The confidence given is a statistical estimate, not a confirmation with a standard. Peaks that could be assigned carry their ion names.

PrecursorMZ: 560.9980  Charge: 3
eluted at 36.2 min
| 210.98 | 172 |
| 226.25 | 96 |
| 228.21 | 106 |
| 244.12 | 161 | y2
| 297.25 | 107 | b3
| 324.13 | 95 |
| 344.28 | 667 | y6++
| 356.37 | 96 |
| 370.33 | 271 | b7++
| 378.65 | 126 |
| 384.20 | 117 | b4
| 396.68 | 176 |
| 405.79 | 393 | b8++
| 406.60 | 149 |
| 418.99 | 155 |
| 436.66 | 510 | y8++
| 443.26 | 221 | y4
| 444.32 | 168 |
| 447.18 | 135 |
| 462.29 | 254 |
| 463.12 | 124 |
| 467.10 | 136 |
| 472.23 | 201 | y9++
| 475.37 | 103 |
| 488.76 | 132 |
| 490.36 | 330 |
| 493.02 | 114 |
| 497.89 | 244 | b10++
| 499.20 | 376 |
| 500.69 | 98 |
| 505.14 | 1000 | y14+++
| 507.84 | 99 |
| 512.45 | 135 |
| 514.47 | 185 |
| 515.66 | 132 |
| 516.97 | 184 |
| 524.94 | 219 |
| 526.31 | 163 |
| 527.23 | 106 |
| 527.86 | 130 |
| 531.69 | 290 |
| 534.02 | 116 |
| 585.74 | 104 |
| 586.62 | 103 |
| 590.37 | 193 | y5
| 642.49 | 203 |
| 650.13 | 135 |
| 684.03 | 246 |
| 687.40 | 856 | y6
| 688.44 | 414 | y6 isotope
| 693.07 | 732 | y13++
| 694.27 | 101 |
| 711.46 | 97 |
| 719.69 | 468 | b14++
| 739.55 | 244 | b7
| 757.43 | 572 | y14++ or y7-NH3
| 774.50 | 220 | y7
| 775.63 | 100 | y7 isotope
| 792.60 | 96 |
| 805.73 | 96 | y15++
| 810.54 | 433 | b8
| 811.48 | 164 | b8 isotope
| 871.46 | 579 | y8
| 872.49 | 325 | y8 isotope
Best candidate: APKSKKVAPSPFAQPK (very strong, 99%)
Modifications: none | Monoisotopic mass: 1679.9723 Da | Precursor error: -0.1 ppm | Backbone bonds with an ion: 11 of 15 | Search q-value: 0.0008 | Source protein: Large ribosomal subunit protein eL8 (rpl8, O13672) | Peptide ends: one end was not made by the enzyme | Residues the ladder does not order: K5-V7, A13-Q14, P15-K16

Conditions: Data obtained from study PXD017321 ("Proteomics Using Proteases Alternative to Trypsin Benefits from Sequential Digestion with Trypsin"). The sample derives from Schizosaccharomyces pombe OY26. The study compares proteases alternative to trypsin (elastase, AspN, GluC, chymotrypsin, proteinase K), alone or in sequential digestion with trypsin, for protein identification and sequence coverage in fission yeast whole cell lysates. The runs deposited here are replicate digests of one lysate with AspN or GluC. Recorded for this sample: strain: oy26; material: whole cell lysate; extract: in-gel digest with AspN. Digest: Asp-N. How were the spectra acquired? On LTQ Orbitrap Elite, using CID. The fragment scans are low resolution (about ±0.5 m/z).